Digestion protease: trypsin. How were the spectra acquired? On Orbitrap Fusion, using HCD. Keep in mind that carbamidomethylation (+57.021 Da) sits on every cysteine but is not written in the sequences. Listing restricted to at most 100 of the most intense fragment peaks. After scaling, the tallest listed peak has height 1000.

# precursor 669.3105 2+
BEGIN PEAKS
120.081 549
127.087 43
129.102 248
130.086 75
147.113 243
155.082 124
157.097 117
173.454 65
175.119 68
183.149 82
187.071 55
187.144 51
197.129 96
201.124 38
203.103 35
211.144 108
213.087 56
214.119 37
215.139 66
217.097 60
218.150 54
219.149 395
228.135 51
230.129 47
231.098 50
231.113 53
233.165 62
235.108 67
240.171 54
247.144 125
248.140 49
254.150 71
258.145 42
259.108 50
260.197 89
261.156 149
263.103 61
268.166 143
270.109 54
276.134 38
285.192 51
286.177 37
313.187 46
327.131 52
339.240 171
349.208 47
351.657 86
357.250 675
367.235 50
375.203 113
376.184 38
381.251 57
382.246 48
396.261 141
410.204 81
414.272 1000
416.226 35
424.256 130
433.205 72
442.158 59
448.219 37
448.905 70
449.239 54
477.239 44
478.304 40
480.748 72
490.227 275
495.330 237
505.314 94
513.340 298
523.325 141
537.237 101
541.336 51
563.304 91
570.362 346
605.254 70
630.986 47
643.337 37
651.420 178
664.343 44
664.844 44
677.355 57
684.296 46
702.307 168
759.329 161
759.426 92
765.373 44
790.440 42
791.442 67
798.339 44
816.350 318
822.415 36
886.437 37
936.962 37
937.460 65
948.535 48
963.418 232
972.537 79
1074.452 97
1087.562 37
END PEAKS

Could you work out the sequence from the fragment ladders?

The precursor is at m/z 669.3105, its charge is 2+, and its neutral mass is 1336.606 Da.

Start at 19.018 (water plus a proton) and follow the y series from the C-terminus:
y1 147.113: +128.095 = K
y(n) 261.156: +114.043 = possibly N, or G + G
y(n) 376.184: +115.028 = D
y(n) 433.205: +57.021 = G
y(n) 490.227: +57.022 = G
y(n) 605.254: +115.027 = D
y(n) 702.307: +97.053 = P
y(n) 759.329: +57.022 = G
y(n) 816.350: +57.021 = G
y(n) 963.418: +147.068 = F
The last y ion falls 374.20 short of MH+, which corresponds to residues not identified by this step

b ions read from the N-terminal end; the starting point is a proton (1.007):
b2 247.144: +246.137 = a gap consistent with F + V
b3 375.203: +128.059 = Q

Together the steps give {246.137}QFGGPDGGD{114.043}K, with each open stretch written as its mass.

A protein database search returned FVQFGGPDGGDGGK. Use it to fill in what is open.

FV accounts for the 246.137 gap (calc. 246.137).
GG accounts for the 114.043 gap (calc. 114.043).
Whole peptide: calculated 1336.605 Da, measured 1336.606.

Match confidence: near certain, 99%
Identified fragments:
* 147.11 = y(1)
* 261.16 = y(3)
* 376.18 = y(4)
* 433.21 = y(5)
* 490.23 = y(6)
* 605.25 = y(7)
* 702.31 = y(8)
* 351.66 = y(8)^2
* 759.33 = y(9)
* 816.35 = y(10)
* 963.42 = y(11)
* 247.14 = b(2)
* 375.20 = b(3)
* 129.10 = y(1)-H2O
* 130.09 = y(1)-NH3
* 684.30 = y(8)-H2O
* 798.34 = y(10)-H2O
* 1074.45 = y(12)-NH3
* 537.24 = y(12)-H2O^2
* 219.15 = a(2)
* 270.11 = internal-GPD
* 327.13 = internal-GGPD
* 442.16 = internal-PDGGD
* 120.08 = immonium F